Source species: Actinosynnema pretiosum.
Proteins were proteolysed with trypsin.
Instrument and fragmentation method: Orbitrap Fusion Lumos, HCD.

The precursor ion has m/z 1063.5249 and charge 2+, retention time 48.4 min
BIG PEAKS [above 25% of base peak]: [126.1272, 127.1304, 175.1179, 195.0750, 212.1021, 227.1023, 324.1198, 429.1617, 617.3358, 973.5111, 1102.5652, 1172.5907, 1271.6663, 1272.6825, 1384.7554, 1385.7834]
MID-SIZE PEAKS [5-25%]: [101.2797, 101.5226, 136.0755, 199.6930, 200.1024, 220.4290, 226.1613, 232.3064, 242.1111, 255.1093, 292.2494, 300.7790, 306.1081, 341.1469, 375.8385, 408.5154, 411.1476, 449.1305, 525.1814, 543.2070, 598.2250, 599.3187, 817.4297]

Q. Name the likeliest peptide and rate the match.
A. NPESDAQLVAQGVAEQLSNR (0.99)

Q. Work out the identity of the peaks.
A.
175.1179  y1
195.0750  b2-NH3
200.1024  int. AQ
212.1021  b2
227.1023  int. PE
324.1198  b3-NH3
341.1469  b3
411.1476  b4-NH3
429.1617  int. PESD
543.2070  b5
599.3187  y5-H2O
617.3358  y5
817.4297  y7
973.5111  y9
1172.5907  y11
1271.6663  y12
1384.7554  y13

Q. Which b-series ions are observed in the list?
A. b2, b3 and b5.

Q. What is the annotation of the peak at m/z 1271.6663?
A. Ion y12 is the peak at m/z 1271.6663: the last 12 residues (VAQGVAEQLSNR), charge 1+.

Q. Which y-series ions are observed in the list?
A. y1, y5, y7, y9, y11, y12 and y13.

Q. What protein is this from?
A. Small ribosomal subunit protein uS3 (rpsC, A0AA45L2V8), residues 107 to 126.